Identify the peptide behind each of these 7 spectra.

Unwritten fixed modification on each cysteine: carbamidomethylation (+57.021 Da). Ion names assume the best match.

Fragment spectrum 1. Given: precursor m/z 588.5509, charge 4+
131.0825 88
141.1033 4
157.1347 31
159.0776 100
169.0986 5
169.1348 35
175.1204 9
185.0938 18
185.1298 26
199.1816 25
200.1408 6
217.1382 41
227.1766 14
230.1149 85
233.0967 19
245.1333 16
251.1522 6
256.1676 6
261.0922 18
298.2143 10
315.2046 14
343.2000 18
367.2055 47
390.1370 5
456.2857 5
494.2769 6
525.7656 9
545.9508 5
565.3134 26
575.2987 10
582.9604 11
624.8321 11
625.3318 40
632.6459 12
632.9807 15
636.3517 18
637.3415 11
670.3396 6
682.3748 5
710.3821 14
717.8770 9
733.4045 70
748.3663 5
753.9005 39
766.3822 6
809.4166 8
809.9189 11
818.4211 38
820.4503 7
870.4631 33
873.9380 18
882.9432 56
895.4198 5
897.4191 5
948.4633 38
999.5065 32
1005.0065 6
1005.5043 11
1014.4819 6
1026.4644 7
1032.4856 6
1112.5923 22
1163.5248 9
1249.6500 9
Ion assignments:
131.08 → a2
141.10 → internal PA-CO
157.13 → internal AL-CO
159.08 → b2
169.10 → internal PA
175.12 → y1
185.13 → internal AL
199.18 → internal LL-CO
217.14 → internal LM-CO
227.18 → internal LL
230.11 → b3
233.10 → internal ME-CO
245.13 → internal LM
251.15 → internal LH
256.17 → internal AAL
261.09 → internal ME
298.21 → internal ALL
315.20 → a4
343.20 → b4
367.21 → y7^2
390.14 → internal MEE
456.29 → b5
494.28 → y4
545.95 → y15^3
565.31 → y5
625.33 → y11^2
632.65 → y17^3
632.98 → y17^3 13C
636.35 → y6
670.34 → y18^3
710.38 → y13^2
733.40 → y7
753.90 → y14^2
809.42 → y15-H2O^2
809.92 → y15-H2O^2 13C
818.42 → y15^2
870.46 → y8
873.94 → y16-H2O^2
882.94 → y16^2
948.46 → y17^2
999.51 → y9
1005.01 → y18^2
1005.50 → y18^2 13C
1112.59 → y10
1249.65 → y11
Candidate sequences:
1. SAALLMEESGLHLEHPAAATFR (confidence 99%)
Modified residues: none

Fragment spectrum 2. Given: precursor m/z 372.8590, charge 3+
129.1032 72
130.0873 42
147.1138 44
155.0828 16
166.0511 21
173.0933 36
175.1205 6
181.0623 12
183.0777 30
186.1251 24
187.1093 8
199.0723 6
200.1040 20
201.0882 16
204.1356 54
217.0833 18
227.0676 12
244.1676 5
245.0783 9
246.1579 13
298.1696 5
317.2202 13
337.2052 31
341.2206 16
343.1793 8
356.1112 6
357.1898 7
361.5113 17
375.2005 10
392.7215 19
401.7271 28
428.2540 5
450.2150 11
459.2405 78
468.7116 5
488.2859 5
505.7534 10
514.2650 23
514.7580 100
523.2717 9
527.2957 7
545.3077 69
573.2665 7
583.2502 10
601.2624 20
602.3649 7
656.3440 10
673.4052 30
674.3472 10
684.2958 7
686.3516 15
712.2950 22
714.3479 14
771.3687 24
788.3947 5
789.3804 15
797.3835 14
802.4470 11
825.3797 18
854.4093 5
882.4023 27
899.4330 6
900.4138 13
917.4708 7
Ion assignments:
129.10 → y1-H2O
130.09 → y1-NH3
147.11 → y1
173.09 → internal EA-CO
183.08 → b2-NH3
186.13 → y2-H2O
187.11 → y2-NH3
200.10 → b2
201.09 → internal EA
204.14 → y2
217.08 → internal DE-CO
227.07 → internal DE-H2O
245.08 → internal DE
317.22 → y3
337.21 → y6^2
357.19 → internal EAR
392.72 → y7-H2O^2
401.73 → y7^2
428.25 → y4-H2O
459.24 → y8^2
514.27 → y9-H2O^2
514.76 → y9-NH3^2
523.27 → y9^2
602.36 → y5
673.41 → y6
802.45 → y7
917.47 → y8
Candidate sequences:
1. AQDEARELGK (confidence 99%)
Modified residues: none

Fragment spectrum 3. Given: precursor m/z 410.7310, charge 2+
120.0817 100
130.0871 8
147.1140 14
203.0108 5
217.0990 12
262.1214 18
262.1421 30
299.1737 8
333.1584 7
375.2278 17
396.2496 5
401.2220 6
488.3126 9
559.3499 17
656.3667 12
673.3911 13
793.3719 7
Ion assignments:
120.08 → imm. F
130.09 → y1-NH3
147.11 → y1
262.12 → b2
262.14 → y2
299.17 → internal NAL
333.16 → b3
375.23 → y3
488.31 → y4
559.35 → y5
656.37 → y6-NH3
673.39 → y6
Candidate sequences:
1. FNALIDK (confidence 99%)
Modified residues: none

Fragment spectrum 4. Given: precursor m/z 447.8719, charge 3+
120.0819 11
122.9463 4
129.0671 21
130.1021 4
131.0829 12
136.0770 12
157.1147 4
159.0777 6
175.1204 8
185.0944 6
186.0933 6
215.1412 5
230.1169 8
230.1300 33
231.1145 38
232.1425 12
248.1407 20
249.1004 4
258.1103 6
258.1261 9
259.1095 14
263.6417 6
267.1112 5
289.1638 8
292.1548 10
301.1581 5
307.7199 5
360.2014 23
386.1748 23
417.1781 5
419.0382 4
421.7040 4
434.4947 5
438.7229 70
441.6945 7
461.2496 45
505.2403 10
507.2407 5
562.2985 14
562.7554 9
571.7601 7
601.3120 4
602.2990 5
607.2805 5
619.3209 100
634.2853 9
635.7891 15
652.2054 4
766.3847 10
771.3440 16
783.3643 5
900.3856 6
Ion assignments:
129.07 → b2
175.12 → y1
232.14 → y2
258.11 → internal GAE
289.16 → y3
386.17 → y7^2
441.69 → y8-H2O^2
505.24 → y5
507.24 → y9^2
562.76 → y10-H2O^2
571.76 → y10^2
607.28 → y11^2
634.29 → y6
635.79 → y12^2
771.34 → y7
900.39 → y8
Candidate sequences:
1. AGAELEHESEGGR (confidence 99%)
Modified residues: none

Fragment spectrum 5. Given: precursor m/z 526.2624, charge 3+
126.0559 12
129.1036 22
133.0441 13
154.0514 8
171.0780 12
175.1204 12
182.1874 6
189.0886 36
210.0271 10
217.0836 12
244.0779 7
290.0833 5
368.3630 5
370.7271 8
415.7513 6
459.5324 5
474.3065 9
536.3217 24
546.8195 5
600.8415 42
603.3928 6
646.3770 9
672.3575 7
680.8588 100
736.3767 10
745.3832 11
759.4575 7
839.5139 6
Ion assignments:
133.04 → imm. C(cam)
175.12 → y1
189.09 → a2
217.08 → b2
290.08 → internal EC
415.75 → y7^2
474.31 → y4
536.32 → y9^2
600.84 → y10^2
680.86 → y11^2
736.38 → y12-H2O^2
745.38 → y12^2
Candidate sequences:
1. SECEQLRAEVLSR (confidence 99%)
Modified residues: only the fixed ones

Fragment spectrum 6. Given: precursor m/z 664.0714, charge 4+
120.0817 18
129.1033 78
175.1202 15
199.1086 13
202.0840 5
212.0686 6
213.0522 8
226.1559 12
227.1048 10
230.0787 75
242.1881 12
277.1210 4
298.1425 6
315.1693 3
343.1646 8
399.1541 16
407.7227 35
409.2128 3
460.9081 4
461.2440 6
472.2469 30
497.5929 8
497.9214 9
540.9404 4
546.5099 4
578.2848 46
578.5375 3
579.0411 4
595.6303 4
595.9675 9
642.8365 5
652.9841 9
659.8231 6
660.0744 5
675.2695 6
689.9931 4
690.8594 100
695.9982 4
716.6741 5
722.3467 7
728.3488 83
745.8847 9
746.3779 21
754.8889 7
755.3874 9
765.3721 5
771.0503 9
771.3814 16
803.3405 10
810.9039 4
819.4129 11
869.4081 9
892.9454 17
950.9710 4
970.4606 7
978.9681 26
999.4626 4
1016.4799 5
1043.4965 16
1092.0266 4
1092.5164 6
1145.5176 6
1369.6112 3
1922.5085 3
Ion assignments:
120.08 → imm. F
175.12 → y1
199.11 → internal PE-CO
202.08 → a2
212.07 → b2-H2O
213.05 → b2-NH3
226.16 → internal KP
227.10 → internal PE
230.08 → b2
242.19 → internal LK
277.12 → internal FE
298.14 → internal PAE
315.17 → a3
343.16 → b3
399.15 → internal PEGD
407.72 → y6^2
460.91 → y11^3
461.24 → y11^3 13C
578.28 → y9^2
578.54 → y19^4
595.63 → y14^3
652.98 → y16^3
659.82 → precursor-NH3^4
660.07 → precursor-NH3^4 13C
675.27 → internal PEGDFE
690.86 → y11^2
696.00 → y17^3
728.35 → y18^3
745.88 → y12-H2O^2
746.38 → y12-NH3^2
754.89 → y12^2
755.39 → y12^2 13C
771.05 → y19^3
771.38 → y19^3 13C
810.90 → y13-NH3^2
819.41 → y13^2
869.41 → b8
892.95 → y14^2
970.46 → y16-NH3^2
978.97 → y16^2
1016.48 → b9
1043.50 → y17^2
1092.03 → y18^2
1145.52 → b10
Candidate sequences:
1. DNLKPEGDFEQPKPDEWRPAER (confidence 99%)
Modified residues: none

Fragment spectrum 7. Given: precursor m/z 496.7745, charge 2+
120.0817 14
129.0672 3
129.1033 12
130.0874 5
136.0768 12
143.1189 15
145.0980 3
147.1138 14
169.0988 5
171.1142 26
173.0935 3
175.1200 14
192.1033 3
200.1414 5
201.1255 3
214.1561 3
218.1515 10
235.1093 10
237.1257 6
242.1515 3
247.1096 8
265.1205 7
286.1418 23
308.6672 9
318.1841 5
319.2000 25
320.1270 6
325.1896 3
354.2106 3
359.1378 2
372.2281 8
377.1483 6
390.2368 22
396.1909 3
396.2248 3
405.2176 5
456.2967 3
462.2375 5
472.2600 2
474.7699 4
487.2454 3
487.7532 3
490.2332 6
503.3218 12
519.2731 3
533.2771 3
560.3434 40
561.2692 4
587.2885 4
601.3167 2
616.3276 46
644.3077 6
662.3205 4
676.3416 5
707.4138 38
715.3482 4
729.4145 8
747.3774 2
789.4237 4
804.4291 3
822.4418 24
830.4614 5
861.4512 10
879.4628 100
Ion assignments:
120.08 → imm. F
129.10 → y1-H2O
130.09 → y1-NH3
143.12 → a2
145.10 → internal AT-CO
147.11 → y1
171.11 → b2
173.09 → internal AT
200.14 → y2-H2O
201.13 → y2-NH3
218.15 → y2
242.15 → internal GLA
286.14 → b3
318.18 → internal FGL
319.20 → y3
320.13 → internal GDF
354.21 → y7^2
372.23 → y4-H2O
377.15 → internal GDFG
390.24 → y4
462.24 → a5
490.23 → b5
503.32 → y5
560.34 → y6
707.41 → y7
804.43 → y8-H2O
822.44 → y8
861.45 → y9-H2O
879.46 → y9
Candidate sequences:
1. IGDFGLATAK (confidence 99%)
Modified residues: none

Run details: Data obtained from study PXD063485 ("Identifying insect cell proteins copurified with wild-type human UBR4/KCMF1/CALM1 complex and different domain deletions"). Sample: Trichoplusia ni. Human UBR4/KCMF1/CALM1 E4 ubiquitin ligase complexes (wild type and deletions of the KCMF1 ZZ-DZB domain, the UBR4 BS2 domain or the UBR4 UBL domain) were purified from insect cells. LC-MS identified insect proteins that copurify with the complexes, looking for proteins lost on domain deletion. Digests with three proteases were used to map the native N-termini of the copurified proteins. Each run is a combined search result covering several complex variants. Experimental condition: strain: High Five cells; material: purified recombinant human UBR4/KCMF1/CALM1 complex with copurified insect proteins; extract: HisTrap affinity and size-exclusion purification. The proteins underwent trypsin digestion. Instrument: Orbitrap Exploris 480 (fragmentation by HCD).